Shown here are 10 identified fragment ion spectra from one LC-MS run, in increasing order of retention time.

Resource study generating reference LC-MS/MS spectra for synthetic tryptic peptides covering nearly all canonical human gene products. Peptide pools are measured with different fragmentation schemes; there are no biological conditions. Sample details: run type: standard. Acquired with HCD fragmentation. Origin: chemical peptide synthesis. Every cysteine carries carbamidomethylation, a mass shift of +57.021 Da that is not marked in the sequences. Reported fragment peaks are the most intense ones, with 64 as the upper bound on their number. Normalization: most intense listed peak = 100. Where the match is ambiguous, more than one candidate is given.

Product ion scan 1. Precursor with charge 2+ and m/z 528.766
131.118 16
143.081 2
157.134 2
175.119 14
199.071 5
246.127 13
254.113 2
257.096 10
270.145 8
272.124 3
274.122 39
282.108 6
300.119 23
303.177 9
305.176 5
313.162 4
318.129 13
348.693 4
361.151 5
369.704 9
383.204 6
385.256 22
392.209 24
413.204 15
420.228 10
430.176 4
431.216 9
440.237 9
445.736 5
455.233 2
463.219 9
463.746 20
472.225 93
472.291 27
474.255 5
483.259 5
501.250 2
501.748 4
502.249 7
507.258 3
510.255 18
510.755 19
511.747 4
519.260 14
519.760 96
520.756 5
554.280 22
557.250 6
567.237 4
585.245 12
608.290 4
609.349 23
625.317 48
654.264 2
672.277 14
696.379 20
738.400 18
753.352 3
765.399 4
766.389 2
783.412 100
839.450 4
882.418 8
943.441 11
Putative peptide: LCSSHSPLR (prob. 99%)
Formula: C43H73N15O14S
Share of listed intensity explained: 61%
Order not fixed by the main ion series: P7-L8
Fragment assignments:
131.118 16 unassigned
143.081 2 unassigned
157.134 2 unassigned
175.119 14 y1
199.071 5 unassigned
246.127 13 a2
254.113 2 unassigned
257.096 10 unassigned
270.145 8 unassigned
272.124 3 unassigned
274.122 39 b2
282.108 6 unassigned
300.119 23 unassigned
303.177 9 unassigned
305.176 5 y5^2+
313.162 4 unassigned
318.129 13 unassigned
348.693 4 y6^2+
361.151 5 b3
369.704 9 unassigned
383.204 6 y7-18^2+
385.256 22 y3
392.209 24 y7^2+
413.204 15 unassigned
420.228 10 unassigned
430.176 4 b4-18
431.216 9 unassigned
440.237 9 unassigned
445.736 5 unassigned
455.233 2 unassigned
463.219 9 y8-18^2+
463.746 20 unassigned
472.225 93 y8^2+
472.291 27 y4
474.255 5 unassigned
483.259 5 unassigned
501.250 2 unassigned
501.748 4 unassigned
502.249 7 unassigned
507.258 3 unassigned
510.255 18 unassigned
510.755 19 unassigned
511.747 4 unassigned
519.260 14 unassigned
519.760 96 p-18^2+
520.756 5 unassigned
554.280 22 unassigned
557.250 6 a5
567.237 4 b5-18
585.245 12 b5
608.290 4 unassigned
609.349 23 y5
625.317 48 unassigned
654.264 2 b6-18
672.277 14 b6
696.379 20 y6
738.400 18 unassigned
753.352 3 unassigned
765.399 4 y7-18
766.389 2 y7-17
783.412 100 y7
839.450 4 unassigned
882.418 8 b8
943.441 11 y8

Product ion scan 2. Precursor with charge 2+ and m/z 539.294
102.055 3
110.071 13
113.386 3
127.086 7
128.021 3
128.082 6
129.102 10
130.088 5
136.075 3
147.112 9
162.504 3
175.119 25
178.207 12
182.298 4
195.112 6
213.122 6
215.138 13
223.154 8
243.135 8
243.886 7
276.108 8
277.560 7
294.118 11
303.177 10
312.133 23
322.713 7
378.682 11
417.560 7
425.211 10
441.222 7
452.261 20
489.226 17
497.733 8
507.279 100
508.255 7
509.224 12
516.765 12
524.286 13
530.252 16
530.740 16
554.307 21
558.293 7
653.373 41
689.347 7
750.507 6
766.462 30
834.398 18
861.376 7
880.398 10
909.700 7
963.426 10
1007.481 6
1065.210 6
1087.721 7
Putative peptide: SSHLVIHER (prob. 99%)
Formula: C46H76N16O14
Share of listed intensity explained: 33%
Order not fixed by the main ion series: H7-E8
Fragment assignments:
102.055 3 Imm-E
110.071 13 Imm-H
113.386 3 unassigned
127.086 7 unassigned
128.021 3 unassigned
128.082 6 unassigned
129.102 10 unassigned
130.088 5 unassigned
136.075 3 unassigned
147.112 9 unassigned
162.504 3 unassigned
175.119 25 y1
178.207 12 unassigned
182.298 4 unassigned
195.112 6 unassigned
213.122 6 unassigned
215.138 13 unassigned
223.154 8 unassigned
243.135 8 unassigned
243.886 7 unassigned
276.108 8 unassigned
277.560 7 unassigned
294.118 11 b3-18
303.177 10 unassigned
312.133 23 b3
322.713 7 unassigned
378.682 11 unassigned
417.560 7 unassigned
425.211 10 b4
441.222 7 y3
452.261 20 y7^2+
489.226 17 unassigned
497.733 8 unassigned
507.279 100 unassigned
508.255 7 unassigned
509.224 12 unassigned
516.765 12 unassigned
524.286 13 b5
530.252 16 unassigned
530.740 16 unassigned
554.307 21 y4
558.293 7 unassigned
653.373 41 y5
689.347 7 unassigned
750.507 6 unassigned
766.462 30 y6
834.398 18 unassigned
861.376 7 unassigned
880.398 10 unassigned
909.700 7 unassigned
963.426 10 unassigned
1007.481 6 unassigned
1065.210 6 unassigned
1087.721 7 unassigned

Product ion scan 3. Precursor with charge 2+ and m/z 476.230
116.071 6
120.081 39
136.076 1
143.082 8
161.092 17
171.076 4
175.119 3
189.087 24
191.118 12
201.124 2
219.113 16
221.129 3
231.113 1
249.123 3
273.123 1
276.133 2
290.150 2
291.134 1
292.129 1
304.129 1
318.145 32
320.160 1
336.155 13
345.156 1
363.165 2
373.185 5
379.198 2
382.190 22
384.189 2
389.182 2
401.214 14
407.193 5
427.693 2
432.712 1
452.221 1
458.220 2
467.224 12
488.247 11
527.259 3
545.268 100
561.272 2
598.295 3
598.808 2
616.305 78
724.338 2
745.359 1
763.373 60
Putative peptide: STFAGSPER (prob. 99%)
Formula: C40H62N12O15
Share of listed intensity explained: 93%
Order not fixed by the main ion series: P7-E8
Fragment assignments:
116.071 6 unassigned
120.081 39 Imm-F
136.076 1 unassigned
143.082 8 unassigned
161.092 17 a2
171.076 4 b2-18
175.119 3 y1
189.087 24 b2
191.118 12 internal-FA-28
201.124 2 unassigned
219.113 16 internal-FA
221.129 3 internal-TF-28
231.113 1 internal-TF-18
249.123 3 internal-TF
273.123 1 unassigned
276.133 2 internal-FAG
290.150 2 unassigned
291.134 1 unassigned
292.129 1 unassigned
304.129 1 unassigned
318.145 32 b3-18
320.160 1 internal-TFA
336.155 13 b3
345.156 1 unassigned
363.165 2 internal-FAGS
373.185 5 y7-18^2+
379.198 2 a4
382.190 22 y7^2+
384.189 2 y3-17
389.182 2 b4-18
401.214 14 y3
407.193 5 b4
427.693 2 unassigned
432.712 1 y8^2+
452.221 1 unassigned
458.220 2 unassigned
467.224 12 p-18^2+
488.247 11 y4
527.259 3 y5-18
545.268 100 y5
561.272 2 unassigned
598.295 3 y6-18
598.808 2 unassigned
616.305 78 y6
724.338 2 unassigned
745.359 1 y7-18
763.373 60 y7

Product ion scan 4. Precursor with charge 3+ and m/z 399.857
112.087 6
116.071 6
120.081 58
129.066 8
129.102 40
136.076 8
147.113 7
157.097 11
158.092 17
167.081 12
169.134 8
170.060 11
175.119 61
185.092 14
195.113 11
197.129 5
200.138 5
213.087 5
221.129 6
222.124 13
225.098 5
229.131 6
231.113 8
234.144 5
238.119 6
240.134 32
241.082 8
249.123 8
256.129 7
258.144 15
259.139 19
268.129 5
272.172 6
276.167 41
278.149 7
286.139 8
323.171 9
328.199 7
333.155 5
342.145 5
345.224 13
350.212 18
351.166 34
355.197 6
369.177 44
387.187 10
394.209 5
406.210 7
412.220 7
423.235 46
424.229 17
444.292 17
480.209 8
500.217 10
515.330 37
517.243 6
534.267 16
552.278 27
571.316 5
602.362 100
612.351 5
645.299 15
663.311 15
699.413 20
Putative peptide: EKEMQEFTR (prob. 99%)
Formula: C50H80N14O18S
Share of listed intensity explained: 47%
Order not fixed by the main ion series: E1-K2, M4-Q5
Fragment assignments:
112.087 6 Imm-R-17
116.071 6 unassigned
120.081 58 Imm-F
129.066 8 unassigned
129.102 40 unassigned
136.076 8 unassigned
147.113 7 unassigned
157.097 11 unassigned
158.092 17 y1-17
167.081 12 unassigned
169.134 8 unassigned
170.060 11 unassigned
175.119 61 y1
185.092 14 b3-18^2+
195.113 11 unassigned
197.129 5 unassigned
200.138 5 unassigned
213.087 5 unassigned
221.129 6 internal-FT-28
222.124 13 unassigned
225.098 5 unassigned
229.131 6 unassigned
231.113 8 internal-FT-18
234.144 5 unassigned
238.119 6 unassigned
240.134 32 b2-18
241.082 8 unassigned
249.123 8 internal-FT
256.129 7 unassigned
258.144 15 b2
259.139 19 y2-17
268.129 5 y4-17^2+
272.172 6 unassigned
276.167 41 y2
278.149 7 unassigned
286.139 8 unassigned
323.171 9 unassigned
328.199 7 unassigned
333.155 5 unassigned
342.145 5 unassigned
345.224 13 unassigned
350.212 18 unassigned
351.166 34 unassigned
355.197 6 unassigned
369.177 44 b3-18
387.187 10 b3
394.209 5 unassigned
406.210 7 y3-17
412.220 7 unassigned
423.235 46 y3
424.229 17 unassigned
444.292 17 unassigned
480.209 8 unassigned
500.217 10 b4-18
515.330 37 unassigned
517.243 6 internal-KEMQ
534.267 16 y4-18
552.278 27 y4
571.316 5 unassigned
602.362 100 unassigned
612.351 5 unassigned
645.299 15 unassigned
663.311 15 y5-17
699.413 20 unassigned

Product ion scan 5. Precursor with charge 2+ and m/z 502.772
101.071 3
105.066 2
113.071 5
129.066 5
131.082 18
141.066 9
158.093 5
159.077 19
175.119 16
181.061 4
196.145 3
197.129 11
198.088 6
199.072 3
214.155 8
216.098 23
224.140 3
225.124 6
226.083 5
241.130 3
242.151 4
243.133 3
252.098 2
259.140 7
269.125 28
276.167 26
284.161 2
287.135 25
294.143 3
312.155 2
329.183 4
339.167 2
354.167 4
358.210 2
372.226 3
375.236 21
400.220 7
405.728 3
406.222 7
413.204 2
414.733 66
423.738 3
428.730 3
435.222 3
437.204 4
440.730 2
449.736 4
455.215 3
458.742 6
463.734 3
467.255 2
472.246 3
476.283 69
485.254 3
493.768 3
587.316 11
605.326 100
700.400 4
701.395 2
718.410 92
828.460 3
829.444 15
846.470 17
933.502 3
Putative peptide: ASQLETVTR (prob. 99%)
Formula: C41H73N13O16
Share of listed intensity explained: 86%
Order not fixed by the main ion series: none
Fragment assignments:
101.071 3 Imm-Q
105.066 2 unassigned
113.071 5 unassigned
129.066 5 unassigned
131.082 18 a2
141.066 9 b2-18
158.093 5 y1-17
159.077 19 b2
175.119 16 y1
181.061 4 unassigned
196.145 3 unassigned
197.129 11 unassigned
198.088 6 internal-SQ-18
199.072 3 unassigned
214.155 8 internal-QL-28
216.098 23 internal-SQ
224.140 3 unassigned
225.124 6 internal-LE-18
226.083 5 unassigned
241.130 3 unassigned
242.151 4 internal-QL
243.133 3 internal-LE
252.098 2 unassigned
259.140 7 a3
269.125 28 b3-18
276.167 26 y2
284.161 2 unassigned
287.135 25 b3
294.143 3 unassigned
312.155 2 unassigned
329.183 4 internal-SQL
339.167 2 unassigned
354.167 4 unassigned
358.210 2 y3-17
372.226 3 a4
375.236 21 y3
400.220 7 b4
405.728 3 unassigned
406.222 7 unassigned
413.204 2 unassigned
414.733 66 y7-18^2+
423.738 3 y7^2+
428.730 3 unassigned
435.222 3 unassigned
437.204 4 unassigned
440.730 2 unassigned
449.736 4 unassigned
455.215 3 unassigned
458.742 6 y8-17^2+
463.734 3 unassigned
467.255 2 y8^2+
472.246 3 unassigned
476.283 69 y4
485.254 3 unassigned
493.768 3 p-18^2+
587.316 11 y5-18
605.326 100 y5
700.400 4 y6-18
701.395 2 unassigned
718.410 92 y6
828.460 3 y7-18
829.444 15 y7-17
846.470 17 y7
933.502 3 y8

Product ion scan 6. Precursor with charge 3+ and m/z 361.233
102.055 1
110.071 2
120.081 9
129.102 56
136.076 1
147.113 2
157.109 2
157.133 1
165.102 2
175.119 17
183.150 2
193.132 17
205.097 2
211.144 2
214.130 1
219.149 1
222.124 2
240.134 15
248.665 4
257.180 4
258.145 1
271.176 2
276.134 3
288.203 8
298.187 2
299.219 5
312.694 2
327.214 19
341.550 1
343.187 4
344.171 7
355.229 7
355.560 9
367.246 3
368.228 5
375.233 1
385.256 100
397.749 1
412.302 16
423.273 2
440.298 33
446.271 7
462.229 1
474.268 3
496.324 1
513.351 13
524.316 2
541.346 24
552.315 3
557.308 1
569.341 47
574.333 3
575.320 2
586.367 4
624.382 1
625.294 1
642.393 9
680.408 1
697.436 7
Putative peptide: RGLLEKPLR (prob. 99%)
Formula: C48H88N16O12
Share of listed intensity explained: 76%
Order not fixed by the main ion series: R1-G2
Fragment assignments:
102.055 1 Imm-E
110.071 2 unassigned
120.081 9 unassigned
129.102 56 unassigned
136.076 1 unassigned
147.113 2 unassigned
157.109 2 y1-18
157.133 1 unassigned
165.102 2 unassigned
175.119 17 y1
183.150 2 internal-PL-28
193.132 17 y3^2+
205.097 2 unassigned
211.144 2 internal-PL
214.130 1 b2
219.149 1 unassigned
222.124 2 unassigned
240.134 15 internal-EK-18
248.665 4 y4-17^2+
257.180 4 y4^2+
258.145 1 internal-EK
271.176 2 y2-17
276.134 3 unassigned
288.203 8 y2
298.187 2 unassigned
299.219 5 a3
312.694 2 y5-18^2+
327.214 19 b3
341.550 1 unassigned
343.187 4 unassigned
344.171 7 unassigned
355.229 7 p-18^3+
355.560 9 p-17^3+
367.246 3 y3-18
368.228 5 y3-17
375.233 1 unassigned
385.256 100 y3
397.749 1 b7^2+
412.302 16 a4
423.273 2 b4-17
440.298 33 b4
446.271 7 unassigned
462.229 1 unassigned
474.268 3 unassigned
496.324 1 y4-17
513.351 13 y4
524.316 2 unassigned
541.346 24 p^2+
552.315 3 b5-17
557.308 1 unassigned
569.341 47 b5
574.333 3 unassigned
575.320 2 unassigned
586.367 4 unassigned
624.382 1 y5-18
625.294 1 unassigned
642.393 9 y5
680.408 1 b6-17
697.436 7 b6

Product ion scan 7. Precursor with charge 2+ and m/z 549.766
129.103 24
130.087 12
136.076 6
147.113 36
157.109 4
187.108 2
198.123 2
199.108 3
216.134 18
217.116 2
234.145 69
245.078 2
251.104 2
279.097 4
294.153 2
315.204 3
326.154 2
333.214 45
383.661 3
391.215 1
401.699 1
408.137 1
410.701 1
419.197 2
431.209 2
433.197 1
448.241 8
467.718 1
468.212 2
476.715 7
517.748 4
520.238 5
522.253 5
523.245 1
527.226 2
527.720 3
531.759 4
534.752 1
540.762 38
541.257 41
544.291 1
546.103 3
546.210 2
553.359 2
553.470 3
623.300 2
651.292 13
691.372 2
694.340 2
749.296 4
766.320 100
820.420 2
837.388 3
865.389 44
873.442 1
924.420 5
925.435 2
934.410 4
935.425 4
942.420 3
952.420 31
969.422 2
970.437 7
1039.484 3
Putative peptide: RFSMEDVSK (prob. 99%)
Formula: C46H75N13O16S
Share of listed intensity explained: 85%
Order not fixed by the main ion series: F2-S3
Fragment assignments:
129.103 24 y1-18
130.087 12 y1-17
136.076 6 unassigned
147.113 36 y1
157.109 4 unassigned
187.108 2 internal-VS
198.123 2 unassigned
199.108 3 unassigned
216.134 18 y2-18
217.116 2 y2-17
234.145 69 y2
245.078 2 internal-ED
251.104 2 unassigned
279.097 4 unassigned
294.153 2 unassigned
315.204 3 y3-18
326.154 2 b5^2+
333.214 45 y3
383.661 3 b6^2+
391.215 1 b3
401.699 1 unassigned
408.137 1 unassigned
410.701 1 unassigned
419.197 2 unassigned
431.209 2 y4-17
433.197 1 b7^2+
448.241 8 y4
467.718 1 unassigned
468.212 2 unassigned
476.715 7 b8^2+
517.748 4 unassigned
520.238 5 unassigned
522.253 5 b4
523.245 1 unassigned
527.226 2 unassigned
527.720 3 unassigned
531.759 4 unassigned
534.752 1 unassigned
540.762 38 p-18^2+
541.257 41 p-17^2+
544.291 1 unassigned
546.103 3 unassigned
546.210 2 unassigned
553.359 2 unassigned
553.470 3 unassigned
623.300 2 a5
651.292 13 b5
691.372 2 unassigned
694.340 2 unassigned
749.296 4 b6-17
766.320 100 b6
820.420 2 unassigned
837.388 3 unassigned
865.389 44 b7
873.442 1 unassigned
924.420 5 y8-18
925.435 2 unassigned
934.410 4 b8-18
935.425 4 unassigned
942.420 3 y8
952.420 31 b8
969.422 2 unassigned
970.437 7 unassigned
1039.484 3 unassigned

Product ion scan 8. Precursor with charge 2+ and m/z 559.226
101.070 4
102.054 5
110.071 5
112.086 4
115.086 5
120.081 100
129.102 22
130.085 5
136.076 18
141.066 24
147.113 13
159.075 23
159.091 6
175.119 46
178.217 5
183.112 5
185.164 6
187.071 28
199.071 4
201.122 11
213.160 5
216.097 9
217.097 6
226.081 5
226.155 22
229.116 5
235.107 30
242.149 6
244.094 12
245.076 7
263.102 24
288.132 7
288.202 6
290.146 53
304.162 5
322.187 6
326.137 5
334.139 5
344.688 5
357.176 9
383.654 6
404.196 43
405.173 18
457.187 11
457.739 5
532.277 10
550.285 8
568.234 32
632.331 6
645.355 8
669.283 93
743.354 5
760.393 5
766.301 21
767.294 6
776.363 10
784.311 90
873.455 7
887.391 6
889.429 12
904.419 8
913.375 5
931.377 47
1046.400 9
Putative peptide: ADFDTYDDR (prob. 99%)
Formula: C47H64N12O20
Share of listed intensity explained: 64%
Order not fixed by the main ion series: none
Fragment assignments:
101.070 4 unassigned
102.054 5 unassigned
110.071 5 unassigned
112.086 4 Imm-R-17
115.086 5 unassigned
120.081 100 Imm-F
129.102 22 unassigned
130.085 5 unassigned
136.076 18 Imm-Y
141.066 24 unassigned
147.113 13 unassigned
159.075 23 a2
159.091 6 unassigned
175.119 46 y1
178.217 5 unassigned
183.112 5 unassigned
185.164 6 unassigned
187.071 28 b2
199.071 4 unassigned
201.122 11 unassigned
213.160 5 unassigned
216.097 9 unassigned
217.097 6 unassigned
226.081 5 unassigned
226.155 22 unassigned
229.116 5 unassigned
235.107 30 internal-DF-28
242.149 6 unassigned
244.094 12 unassigned
245.076 7 unassigned
263.102 24 internal-DF
288.132 7 unassigned
288.202 6 unassigned
290.146 53 y2
304.162 5 unassigned
322.187 6 unassigned
326.137 5 y5-18^2+
334.139 5 b3
344.688 5 unassigned
357.176 9 unassigned
383.654 6 y6-18^2+
404.196 43 unassigned
405.173 18 y3
457.187 11 y7-18^2+
457.739 5 unassigned
532.277 10 unassigned
550.285 8 unassigned
568.234 32 y4
632.331 6 unassigned
645.355 8 unassigned
669.283 93 y5
743.354 5 unassigned
760.393 5 unassigned
766.301 21 y6-18
767.294 6 unassigned
776.363 10 unassigned
784.311 90 y6
873.455 7 unassigned
887.391 6 unassigned
889.429 12 unassigned
904.419 8 unassigned
913.375 5 y7-18
931.377 47 y7
1046.400 9 y8

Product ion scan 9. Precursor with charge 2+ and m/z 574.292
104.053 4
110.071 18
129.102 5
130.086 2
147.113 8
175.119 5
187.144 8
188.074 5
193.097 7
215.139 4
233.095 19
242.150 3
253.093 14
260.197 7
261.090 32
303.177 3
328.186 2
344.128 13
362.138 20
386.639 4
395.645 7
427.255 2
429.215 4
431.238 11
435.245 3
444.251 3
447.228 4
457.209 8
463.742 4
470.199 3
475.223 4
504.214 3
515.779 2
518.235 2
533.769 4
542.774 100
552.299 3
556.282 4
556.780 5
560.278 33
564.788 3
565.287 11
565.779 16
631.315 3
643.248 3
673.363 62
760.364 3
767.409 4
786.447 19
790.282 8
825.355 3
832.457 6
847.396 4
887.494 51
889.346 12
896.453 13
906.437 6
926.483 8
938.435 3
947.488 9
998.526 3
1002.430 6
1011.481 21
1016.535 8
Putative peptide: METILEQQR (prob. 99%)
Formula: C47H82N14O17S
Share of listed intensity explained: 51%
Order not fixed by the main ion series: none
Fragment assignments:
104.053 4 Imm-M
110.071 18 unassigned
129.102 5 unassigned
130.086 2 unassigned
147.113 8 unassigned
175.119 5 y1
187.144 8 internal-TI-28
188.074 5 unassigned
193.097 7 unassigned
215.139 4 internal-TI
233.095 19 a2
242.150 3 unassigned
253.093 14 unassigned
260.197 7 unassigned
261.090 32 b2
303.177 3 y2
328.186 2 unassigned
344.128 13 b3-18
362.138 20 b3
386.639 4 unassigned
395.645 7 unassigned
427.255 2 unassigned
429.215 4 unassigned
431.238 11 y3
435.245 3 y7-18^2+
444.251 3 y7^2+
447.228 4 a4
457.209 8 b4-18
463.742 4 unassigned
470.199 3 unassigned
475.223 4 b4
504.214 3 unassigned
515.779 2 unassigned
518.235 2 unassigned
533.769 4 unassigned
542.774 100 unassigned
552.299 3 unassigned
556.282 4 unassigned
556.780 5 unassigned
560.278 33 y4
564.788 3 unassigned
565.287 11 p-18^2+
565.779 16 p-17^2+
631.315 3 unassigned
643.248 3 unassigned
673.363 62 y5
760.364 3 unassigned
767.409 4 unassigned
786.447 19 y6
790.282 8 unassigned
825.355 3 unassigned
832.457 6 unassigned
847.396 4 unassigned
887.494 51 y7
889.346 12 unassigned
896.453 13 unassigned
906.437 6 unassigned
926.483 8 unassigned
938.435 3 unassigned
947.488 9 unassigned
998.526 3 y8-18
1002.430 6 unassigned
1011.481 21 unassigned
1016.535 8 y8

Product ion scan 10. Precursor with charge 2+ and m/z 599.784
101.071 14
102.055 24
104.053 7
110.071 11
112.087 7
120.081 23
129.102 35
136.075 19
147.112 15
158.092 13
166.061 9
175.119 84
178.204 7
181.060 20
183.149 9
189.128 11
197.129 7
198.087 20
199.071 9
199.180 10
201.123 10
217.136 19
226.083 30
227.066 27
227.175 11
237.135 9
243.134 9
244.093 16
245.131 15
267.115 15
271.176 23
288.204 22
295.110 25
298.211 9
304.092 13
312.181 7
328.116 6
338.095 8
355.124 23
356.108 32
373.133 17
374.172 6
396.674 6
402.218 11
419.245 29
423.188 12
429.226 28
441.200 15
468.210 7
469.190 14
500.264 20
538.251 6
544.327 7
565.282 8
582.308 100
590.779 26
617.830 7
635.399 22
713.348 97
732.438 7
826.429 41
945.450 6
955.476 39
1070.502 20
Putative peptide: QDELMYMLR (prob. 99%)
Formula: C51H83N13O16S2
Share of listed intensity explained: 68%
Order not fixed by the main ion series: none
Fragment assignments:
101.071 14 a1
102.055 24 Imm-E
104.053 7 Imm-M
110.071 11 unassigned
112.087 7 Imm-R-17
120.081 23 unassigned
129.102 35 unassigned
136.075 19 Imm-Y
147.112 15 unassigned
158.092 13 y1-17
166.061 9 unassigned
175.119 84 y1
178.204 7 unassigned
181.060 20 unassigned
183.149 9 unassigned
189.128 11 unassigned
197.129 7 unassigned
198.087 20 unassigned
199.071 9 unassigned
199.180 10 unassigned
201.123 10 unassigned
217.136 19 internal-LM-28
226.083 30 b2-18
227.066 27 b2-17
227.175 11 unassigned
237.135 9 unassigned
243.134 9 internal-EL
244.093 16 b2
245.131 15 internal-LM
267.115 15 internal-MY-28
271.176 23 y2-17
288.204 22 y2
295.110 25 internal-MY
298.211 9 unassigned
304.092 13 unassigned
312.181 7 unassigned
328.116 6 unassigned
338.095 8 unassigned
355.124 23 b3-18
356.108 32 b3-17
373.133 17 b3
374.172 6 internal-ELM
396.674 6 unassigned
402.218 11 y3-17
419.245 29 y3
423.188 12 unassigned
429.226 28 unassigned
441.200 15 unassigned
468.210 7 b4-18
469.190 14 b4-17
500.264 20 unassigned
538.251 6 unassigned
544.327 7 unassigned
565.282 8 y4-17
582.308 100 y4
590.779 26 p-18^2+
617.830 7 unassigned
635.399 22 unassigned
713.348 97 y5
732.438 7 unassigned
826.429 41 y6
945.450 6 unassigned
955.476 39 y7
1070.502 20 y8